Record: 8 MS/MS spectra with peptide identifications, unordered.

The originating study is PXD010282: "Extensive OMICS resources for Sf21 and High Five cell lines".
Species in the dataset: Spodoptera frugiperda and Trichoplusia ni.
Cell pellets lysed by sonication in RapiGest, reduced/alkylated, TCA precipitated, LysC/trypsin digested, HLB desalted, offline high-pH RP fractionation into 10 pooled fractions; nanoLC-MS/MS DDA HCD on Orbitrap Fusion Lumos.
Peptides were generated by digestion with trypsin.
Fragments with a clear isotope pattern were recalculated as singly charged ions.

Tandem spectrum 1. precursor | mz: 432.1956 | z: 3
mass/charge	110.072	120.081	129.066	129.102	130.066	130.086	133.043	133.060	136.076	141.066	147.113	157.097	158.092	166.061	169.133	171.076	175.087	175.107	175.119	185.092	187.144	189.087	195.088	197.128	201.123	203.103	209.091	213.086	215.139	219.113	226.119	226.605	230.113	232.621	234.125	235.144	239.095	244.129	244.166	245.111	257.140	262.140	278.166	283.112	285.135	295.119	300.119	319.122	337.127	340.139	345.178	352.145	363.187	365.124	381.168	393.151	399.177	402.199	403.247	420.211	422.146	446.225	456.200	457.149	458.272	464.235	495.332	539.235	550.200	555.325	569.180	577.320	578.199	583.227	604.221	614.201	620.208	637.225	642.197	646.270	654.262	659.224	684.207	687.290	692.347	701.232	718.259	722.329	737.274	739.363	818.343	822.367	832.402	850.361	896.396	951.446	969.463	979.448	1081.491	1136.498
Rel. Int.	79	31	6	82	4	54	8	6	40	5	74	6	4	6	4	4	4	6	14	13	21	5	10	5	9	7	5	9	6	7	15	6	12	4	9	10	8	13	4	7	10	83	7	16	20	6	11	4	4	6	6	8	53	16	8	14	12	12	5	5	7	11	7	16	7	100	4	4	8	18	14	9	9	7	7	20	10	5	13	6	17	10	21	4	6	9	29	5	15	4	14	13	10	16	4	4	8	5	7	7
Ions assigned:
147.113 → y1 +K
262.140 → y2 +D
363.187 → y3 +T
464.235 → y4 +T
232.621 → y4(2+)
577.320 → y5 +L
692.347 → y6 +D
896.396 → y8 +GM[+15.9949]
399.177 → b3 +NFH
456.200 → b4 +G
718.259 → b6 +M[+15.9949]D
129.102 → y1-H2O
130.086 → y1-NH3
244.129 → y2-H2O
245.111 → y2-NH3
345.178 → y3-H2O
446.225 → y4-H2O
832.402 → y8-CH4SO
969.463 → y9-CH4SO
381.168 → b3-H2O
539.235 → b5-CH4SO
654.262 → b6-CH4SO
701.232 → b6-NH3
234.125 → a2
175.107 → internal TT-CO
185.092 → internal TT-H2O
187.144 → internal LT-CO
195.088 → internal HG
197.128 → internal LT-H2O
203.103 → internal TT
215.139 → internal LT
257.140 → internal FH-CO
285.135 → internal FH
457.149 → internal HGM[+15.9949]D
110.072 → H immonium
120.081 → F immonium
Putative peptide: NFHGM[+15.9949]DLTTDK, 0.99
Precursor mass error: -0.8 ppm
Share of listed intensity explained: 59%
Bond coverage: 8 of 10
Protein: Small ribosomal subunit protein eS1 (Q95V35)
Protein's organism: Spodoptera frugiperda
Order not shown by the fragments: N1-H3

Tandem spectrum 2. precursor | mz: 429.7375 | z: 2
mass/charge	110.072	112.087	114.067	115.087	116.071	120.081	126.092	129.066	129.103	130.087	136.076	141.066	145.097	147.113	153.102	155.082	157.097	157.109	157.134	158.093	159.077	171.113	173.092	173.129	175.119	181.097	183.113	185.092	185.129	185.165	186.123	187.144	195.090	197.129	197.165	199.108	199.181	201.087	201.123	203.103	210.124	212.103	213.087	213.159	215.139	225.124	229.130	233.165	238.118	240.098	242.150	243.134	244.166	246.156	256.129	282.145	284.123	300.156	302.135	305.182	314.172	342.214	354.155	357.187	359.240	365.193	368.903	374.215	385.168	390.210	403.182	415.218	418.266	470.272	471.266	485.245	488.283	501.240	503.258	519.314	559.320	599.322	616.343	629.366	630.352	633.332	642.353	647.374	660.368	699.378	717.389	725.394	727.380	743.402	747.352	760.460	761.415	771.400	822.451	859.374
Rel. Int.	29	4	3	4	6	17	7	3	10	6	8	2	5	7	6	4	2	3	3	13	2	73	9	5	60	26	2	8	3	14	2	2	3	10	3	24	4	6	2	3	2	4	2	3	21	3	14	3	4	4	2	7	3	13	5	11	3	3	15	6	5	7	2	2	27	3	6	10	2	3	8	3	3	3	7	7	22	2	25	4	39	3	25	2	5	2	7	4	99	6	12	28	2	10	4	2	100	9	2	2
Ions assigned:
175.119 → y1 +R
246.156 → y2 +A
359.240 → y3 +I
488.283 → y4 +E
559.320 → y5 +A
660.368 → y6 +T
761.415 → y7 +T
199.108 → b2 +PT
300.156 → b3 +T
157.109 → y1-H2O
158.093 → y1-NH3
229.130 → y2-NH3
342.214 → y3-NH3
470.272 → y4-H2O
642.353 → y6-H2O
743.402 → y7-H2O
181.097 → b2-H2O
282.145 → b3-H2O
171.113 → a2
145.097 → internal TA-CO
155.082 → internal TA-H2O
157.134 → internal IA-CO
173.092 → internal TA
185.092 → internal TT-H2O
185.129 → internal IA
201.087 → internal AE
203.103 → internal TT
215.139 → internal EI-CO
225.124 → internal EI-H2O
243.134 → internal EI
284.123 → internal TAE-H2O
302.135 → internal TAE
314.172 → internal AEI
403.182 → internal TTAE
415.218 → internal TAEI
112.087 → R-NH3 immonium
Putative peptide: PTTAEIAR, 0.99
Precursor mass error: -0.3 ppm
Share of listed intensity explained: 63%
Bond coverage: 7 of 7
Order not shown by the fragments: none

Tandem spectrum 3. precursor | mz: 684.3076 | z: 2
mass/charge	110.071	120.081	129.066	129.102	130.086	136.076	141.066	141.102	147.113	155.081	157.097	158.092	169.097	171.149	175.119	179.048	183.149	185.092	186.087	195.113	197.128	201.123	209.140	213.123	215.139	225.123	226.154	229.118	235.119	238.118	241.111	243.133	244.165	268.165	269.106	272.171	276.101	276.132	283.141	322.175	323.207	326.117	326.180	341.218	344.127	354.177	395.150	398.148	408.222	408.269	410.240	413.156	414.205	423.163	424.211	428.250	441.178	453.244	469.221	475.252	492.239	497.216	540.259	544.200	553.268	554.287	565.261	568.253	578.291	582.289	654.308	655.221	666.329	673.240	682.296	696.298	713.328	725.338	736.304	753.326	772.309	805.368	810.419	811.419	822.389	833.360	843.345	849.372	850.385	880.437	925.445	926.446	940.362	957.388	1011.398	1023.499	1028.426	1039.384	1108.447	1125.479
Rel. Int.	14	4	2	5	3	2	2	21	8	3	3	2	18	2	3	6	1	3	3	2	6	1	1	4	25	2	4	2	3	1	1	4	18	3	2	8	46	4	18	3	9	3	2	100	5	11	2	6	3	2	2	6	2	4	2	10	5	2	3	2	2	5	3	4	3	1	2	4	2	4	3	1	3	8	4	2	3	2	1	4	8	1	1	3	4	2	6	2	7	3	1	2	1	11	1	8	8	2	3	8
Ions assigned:
179.048 → y1 +C[+57.0215]
276.101 → y2 +P
413.156 → y3 +H
544.200 → y4 +M
673.240 → y5 +E
772.309 → y6 +V
843.345 → y7 +A
957.388 → y8 +N
1028.426 → y9 +A
1125.479 → y10 +P
243.133 → b2 +EL
395.150 → y3-H2O
940.362 → y8-NH3
1011.398 → y9-NH3
1108.447 → y10-NH3
225.123 → b2-H2O
322.175 → b3-H2O
578.291 → b6-H2O
215.139 → a2
283.141 → internal PAN
354.177 → internal PANA
398.148 → internal EMH
453.244 → internal PANAV
497.216 → internal VEMH
582.289 → internal PANAVE
110.071 → H immonium
Putative peptide: ELPANAVEMHPC[+57.0215], 0.99
Precursor mass error: -0.2 ppm
Share of listed intensity explained: 37%
Bond coverage: 10 of 11
Protein: Uncharacterized protein LOC118268895 isoform X1 (LOC118268895, A0A9R0E7H7)
Protein's organism: Spodoptera frugiperda
Order not shown by the fragments: E1-L2

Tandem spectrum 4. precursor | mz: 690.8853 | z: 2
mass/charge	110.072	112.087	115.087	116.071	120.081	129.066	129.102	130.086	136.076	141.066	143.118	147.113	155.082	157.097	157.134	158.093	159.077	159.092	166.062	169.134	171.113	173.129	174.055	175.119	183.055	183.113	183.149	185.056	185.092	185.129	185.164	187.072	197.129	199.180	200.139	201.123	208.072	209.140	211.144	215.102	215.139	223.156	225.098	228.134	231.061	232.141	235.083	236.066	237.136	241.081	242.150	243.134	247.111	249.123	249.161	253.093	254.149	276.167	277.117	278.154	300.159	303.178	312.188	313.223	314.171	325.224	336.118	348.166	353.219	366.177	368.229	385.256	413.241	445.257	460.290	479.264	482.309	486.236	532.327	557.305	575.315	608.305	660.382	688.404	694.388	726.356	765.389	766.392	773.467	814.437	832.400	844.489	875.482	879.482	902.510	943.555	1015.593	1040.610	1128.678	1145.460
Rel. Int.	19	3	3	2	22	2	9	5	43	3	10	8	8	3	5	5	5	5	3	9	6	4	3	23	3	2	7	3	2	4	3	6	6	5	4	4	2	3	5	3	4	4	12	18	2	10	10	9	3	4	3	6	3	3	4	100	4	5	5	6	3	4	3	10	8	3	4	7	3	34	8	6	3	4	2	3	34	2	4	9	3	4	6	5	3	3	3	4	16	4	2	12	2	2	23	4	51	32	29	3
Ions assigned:
175.119 → y1 +R
385.256 → y3 +PL
532.327 → y4 +F
660.382 → y5 +Q
773.467 → y6 +I
902.510 → y7 +E
1015.593 → y8 +I
1128.678 → y9 +I
253.093 → b2 +DH
366.177 → b3 +I
479.264 → b4 +I
608.305 → b5 +E
158.093 → y1-NH3
368.229 → y3-NH3
235.083 → b2-H2O
348.166 → b3-H2O
225.098 → a2
183.149 → internal PL-CO
211.144 → internal PL
215.139 → internal IE-CO
242.150 → internal IQ
243.134 → internal IE
110.072 → H immonium
112.087 → R-NH3 immonium
120.081 → F immonium
Putative peptide: DHIIEIQFPLR, 0.99
Precursor mass error: -0.1 ppm
Share of listed intensity explained: 48%
Bond coverage: 8 of 10
Order not shown by the fragments: D1-H2, P9-L10

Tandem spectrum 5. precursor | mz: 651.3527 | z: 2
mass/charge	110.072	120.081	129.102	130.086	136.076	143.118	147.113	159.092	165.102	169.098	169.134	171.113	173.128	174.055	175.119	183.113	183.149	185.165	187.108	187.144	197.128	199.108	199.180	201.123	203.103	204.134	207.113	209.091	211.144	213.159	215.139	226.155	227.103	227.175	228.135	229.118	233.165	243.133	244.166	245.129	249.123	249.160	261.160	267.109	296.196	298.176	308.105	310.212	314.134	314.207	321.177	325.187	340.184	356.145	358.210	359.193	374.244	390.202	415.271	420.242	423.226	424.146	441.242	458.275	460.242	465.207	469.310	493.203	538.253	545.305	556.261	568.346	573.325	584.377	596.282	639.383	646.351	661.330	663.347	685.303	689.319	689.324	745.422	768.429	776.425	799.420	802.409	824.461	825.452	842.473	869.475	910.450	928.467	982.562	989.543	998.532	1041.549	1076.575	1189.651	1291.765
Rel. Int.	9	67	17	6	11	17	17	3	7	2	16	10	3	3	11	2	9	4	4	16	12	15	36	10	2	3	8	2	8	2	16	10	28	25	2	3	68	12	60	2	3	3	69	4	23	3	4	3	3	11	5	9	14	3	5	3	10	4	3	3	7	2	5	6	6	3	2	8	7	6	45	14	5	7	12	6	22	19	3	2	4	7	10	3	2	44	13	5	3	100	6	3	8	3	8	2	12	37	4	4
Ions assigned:
147.113 → y1 +K
244.166 → y2 +P
359.193 → y3 +D
460.242 → y4 +T
573.325 → y5 +I
799.420 → y7 +PE
928.467 → y8 +E
1041.549 → y9 +L
261.160 → b2 +LF
374.244 → b3 +L
842.473 → b7
129.102 → y1-H2O
130.086 → y1-NH3
226.155 → y2-H2O
910.450 → y8-H2O
824.461 → b7-H2O
233.165 → a2
187.144 → internal IT-CO
197.128 → internal IT-H2O
199.108 → internal EP-CO
209.091 → internal EP-H2O
215.139 → internal IT
227.103 → internal EP
243.133 → internal LE
314.134 → internal TDP
340.184 → internal LEP
356.145 → internal EPE
390.202 → internal FLE
556.261 → internal PEITD
120.081 → F immonium
Putative peptide: LFLEPEITDPK, 0.99
Precursor mass error: -0.5 ppm
Share of listed intensity explained: 56%
Bond coverage: 8 of 10
Protein: Flap endonuclease 1 (LOC118277548, A0A2H1V8V8)
Protein's organism: Spodoptera frugiperda
Order not shown by the fragments: L1-F2, P5-E6

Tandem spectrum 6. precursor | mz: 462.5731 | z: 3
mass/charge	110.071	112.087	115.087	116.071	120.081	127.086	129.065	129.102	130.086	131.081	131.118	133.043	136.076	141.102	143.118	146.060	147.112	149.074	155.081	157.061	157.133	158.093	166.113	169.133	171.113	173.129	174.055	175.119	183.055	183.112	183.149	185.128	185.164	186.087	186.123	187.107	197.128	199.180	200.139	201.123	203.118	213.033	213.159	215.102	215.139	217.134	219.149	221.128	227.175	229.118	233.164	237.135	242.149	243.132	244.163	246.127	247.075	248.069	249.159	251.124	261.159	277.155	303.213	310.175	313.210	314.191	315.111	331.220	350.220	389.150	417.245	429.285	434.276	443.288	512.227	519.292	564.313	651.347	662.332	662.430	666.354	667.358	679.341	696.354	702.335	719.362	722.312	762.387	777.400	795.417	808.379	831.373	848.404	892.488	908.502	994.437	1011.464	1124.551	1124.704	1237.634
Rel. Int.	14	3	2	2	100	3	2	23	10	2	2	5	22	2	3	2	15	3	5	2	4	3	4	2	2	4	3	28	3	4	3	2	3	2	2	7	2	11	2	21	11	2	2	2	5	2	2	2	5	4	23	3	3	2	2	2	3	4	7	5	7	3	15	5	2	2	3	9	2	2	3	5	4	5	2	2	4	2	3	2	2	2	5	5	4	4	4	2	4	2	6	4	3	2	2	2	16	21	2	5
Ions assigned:
175.119 → y1 +R
331.220 → y2 +R
166.113 → y2(2+)
719.362 → y5 +C[+57.0215]LD
848.404 → y6 +E
1011.464 → y7 +Y
1124.551 → y8 +I
1237.634 → y9 +L
261.159 → b2 +FL
666.354 → b5 +IYE
158.093 → y1-NH3
313.210 → y2-H2O
314.191 → y2-NH3
702.335 → y5-NH3
831.373 → y6-NH3
994.437 → y7-NH3
519.292 → b4-H2O
233.164 → a2
199.180 → internal LI-CO
201.123 → internal LD-CO
227.175 → internal LI
229.118 → internal LD
249.159 → internal IY-CO
277.155 → internal IY
389.150 → internal C[+57.0215]LD
112.087 → R-NH3 immonium
120.081 → F immonium
133.043 → C(cam) immonium
136.076 → Y immonium
667.358 → b5 M+1
Putative peptide: FLIYEC[+57.0215]LDRR at M+1, 0.99
Share of listed intensity explained: 54%
Bond coverage: 7 of 9
Order not shown by the fragments: C6-D8

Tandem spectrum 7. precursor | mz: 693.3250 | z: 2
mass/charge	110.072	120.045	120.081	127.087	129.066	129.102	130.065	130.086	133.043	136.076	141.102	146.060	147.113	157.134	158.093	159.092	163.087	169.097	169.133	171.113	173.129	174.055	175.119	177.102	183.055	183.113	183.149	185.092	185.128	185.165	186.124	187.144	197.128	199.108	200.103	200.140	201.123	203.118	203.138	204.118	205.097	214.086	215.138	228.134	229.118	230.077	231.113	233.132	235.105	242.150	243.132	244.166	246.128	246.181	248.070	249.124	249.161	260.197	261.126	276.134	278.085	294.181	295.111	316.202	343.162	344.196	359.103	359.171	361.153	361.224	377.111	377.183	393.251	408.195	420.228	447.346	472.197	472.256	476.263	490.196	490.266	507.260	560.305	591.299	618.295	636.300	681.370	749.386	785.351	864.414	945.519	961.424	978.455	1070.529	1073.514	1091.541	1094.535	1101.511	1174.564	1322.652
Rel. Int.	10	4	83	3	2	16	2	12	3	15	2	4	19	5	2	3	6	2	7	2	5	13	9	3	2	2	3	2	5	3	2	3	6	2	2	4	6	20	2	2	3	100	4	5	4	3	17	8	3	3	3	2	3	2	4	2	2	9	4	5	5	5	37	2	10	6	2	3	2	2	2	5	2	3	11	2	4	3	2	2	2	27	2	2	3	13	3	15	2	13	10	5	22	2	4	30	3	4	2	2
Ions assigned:
147.113 → y1 +K
260.197 → y2 +L
420.228 → y3 +C[+57.0215]
507.260 → y4 +S
636.300 → y5 +E
749.386 → y6 +L
864.414 → y7 +D
978.455 → y8 +N
1091.541 → y9 +L
295.111 → b2 +FM[+15.9949]
408.195 → b3 +L
129.102 → y1-H2O
130.086 → y1-NH3
618.295 → y5-H2O
961.424 → y8-NH3
231.113 → b2-CH4SO
344.196 → b3-CH4SO
200.140 → internal LN-CO
201.123 → internal DL-CO
215.138 → internal LE-CO
228.134 → internal LN
229.118 → internal DL
230.077 → internal ND
233.132 → internal M[+15.9949]L-CO
243.132 → internal LE
248.070 → internal SC[+57.0215]
261.126 → internal M[+15.9949]L
343.162 → internal LND
359.103 → internal ESC[+57.0215]-H2O
361.153 → internal SC[+57.0215]L
377.111 → internal ESC[+57.0215]
490.196 → internal M[+15.9949]LND
120.081 → F immonium
133.043 → C(cam) immonium
Putative peptide: FM[+15.9949]LNDLESC[+57.0215]LK, 0.99
Precursor mass error: -0.9 ppm
Share of listed intensity explained: 54%
Bond coverage: 9 of 10
Order not shown by the fragments: F1-M2

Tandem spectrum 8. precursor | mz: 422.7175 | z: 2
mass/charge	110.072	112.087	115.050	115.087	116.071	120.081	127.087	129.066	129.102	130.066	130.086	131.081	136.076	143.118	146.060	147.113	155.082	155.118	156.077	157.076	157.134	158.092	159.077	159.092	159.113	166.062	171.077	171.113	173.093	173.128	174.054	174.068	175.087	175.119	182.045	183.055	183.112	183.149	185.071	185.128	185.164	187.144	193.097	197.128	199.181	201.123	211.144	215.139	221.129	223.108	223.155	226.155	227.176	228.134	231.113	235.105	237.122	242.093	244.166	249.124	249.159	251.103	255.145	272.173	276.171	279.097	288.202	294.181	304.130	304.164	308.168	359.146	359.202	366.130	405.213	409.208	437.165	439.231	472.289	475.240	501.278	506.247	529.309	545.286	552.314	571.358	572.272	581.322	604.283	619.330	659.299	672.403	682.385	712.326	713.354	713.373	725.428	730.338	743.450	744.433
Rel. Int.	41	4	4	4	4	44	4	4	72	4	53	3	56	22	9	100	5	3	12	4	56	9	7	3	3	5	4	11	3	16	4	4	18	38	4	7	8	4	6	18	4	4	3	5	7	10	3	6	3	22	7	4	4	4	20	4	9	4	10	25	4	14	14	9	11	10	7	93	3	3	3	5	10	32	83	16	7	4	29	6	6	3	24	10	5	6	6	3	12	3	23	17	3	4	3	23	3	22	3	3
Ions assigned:
147.113 → y1 +K
294.181 → y2 +F
409.208 → y3 +D
572.272 → y4 +Y
659.299 → y5 +S
730.338 → y6 +A
185.128 → b2 +LA
129.102 → y1-H2O
130.086 → y1-NH3
276.171 → y2-H2O
712.326 → y6-H2O
157.134 → a2
244.166 → a3
366.130 → internal SYD
437.165 → internal ASYD
120.081 → F immonium
136.076 → Y immonium
Putative peptide: LASYDFK at M+1, 0.99
Share of listed intensity explained: 45%
Bond coverage: 6 of 6
Order not shown by the fragments: none